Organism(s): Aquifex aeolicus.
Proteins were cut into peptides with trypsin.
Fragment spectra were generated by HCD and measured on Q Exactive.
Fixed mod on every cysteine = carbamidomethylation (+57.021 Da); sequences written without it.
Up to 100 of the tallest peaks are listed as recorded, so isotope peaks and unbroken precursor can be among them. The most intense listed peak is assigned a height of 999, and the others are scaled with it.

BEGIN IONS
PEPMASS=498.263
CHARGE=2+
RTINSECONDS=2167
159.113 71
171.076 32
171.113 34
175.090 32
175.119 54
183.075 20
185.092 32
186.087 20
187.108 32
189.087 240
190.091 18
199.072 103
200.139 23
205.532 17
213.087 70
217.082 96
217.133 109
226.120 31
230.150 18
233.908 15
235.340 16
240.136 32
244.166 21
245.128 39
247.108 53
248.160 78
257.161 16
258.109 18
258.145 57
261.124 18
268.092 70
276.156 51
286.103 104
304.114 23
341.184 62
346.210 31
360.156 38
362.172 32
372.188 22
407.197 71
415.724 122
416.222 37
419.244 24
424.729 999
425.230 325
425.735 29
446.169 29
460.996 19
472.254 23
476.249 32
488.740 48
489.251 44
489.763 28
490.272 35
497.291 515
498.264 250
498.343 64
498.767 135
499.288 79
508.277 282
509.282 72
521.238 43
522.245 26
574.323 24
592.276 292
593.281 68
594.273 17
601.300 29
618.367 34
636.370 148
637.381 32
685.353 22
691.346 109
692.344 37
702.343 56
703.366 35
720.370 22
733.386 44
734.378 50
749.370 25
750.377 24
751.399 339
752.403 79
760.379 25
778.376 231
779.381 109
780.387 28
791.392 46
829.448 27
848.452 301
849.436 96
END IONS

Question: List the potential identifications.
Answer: FPDKPYTK (99%)

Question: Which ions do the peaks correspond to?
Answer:
mz,ion
185.092,int(PD-28)
213.087,int(PD)
217.133,a2
230.150,y2-18
245.128,b2
248.160,y2
261.124,int(PY)
341.184,int(PDK)
360.156,b3
362.172,int(PYT)
415.724,y7-18(2+)
416.222,y7-18(2+)+i
424.729,y7(2+)
425.230,y7(2+)+i
425.735,y7(2+)+2i
498.264,parent(2+)
498.767,parent(2+)+i
508.277,y4
509.282,y4+i
601.300,int(PDKPY)
618.367,y5-18
636.370,y5
702.343,int(PDKPYT)
733.386,y6-18
734.378,y6-17
751.399,y6
752.403,y6+i
848.452,y7

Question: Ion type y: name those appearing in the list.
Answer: y2, y4, y5, y6 and y7.

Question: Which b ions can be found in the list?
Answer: b2 and b3.

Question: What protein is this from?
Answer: Large ribosomal subunit protein uL16 (rplP, O66438), residues 70 to 77.

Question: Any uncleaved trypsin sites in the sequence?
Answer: No.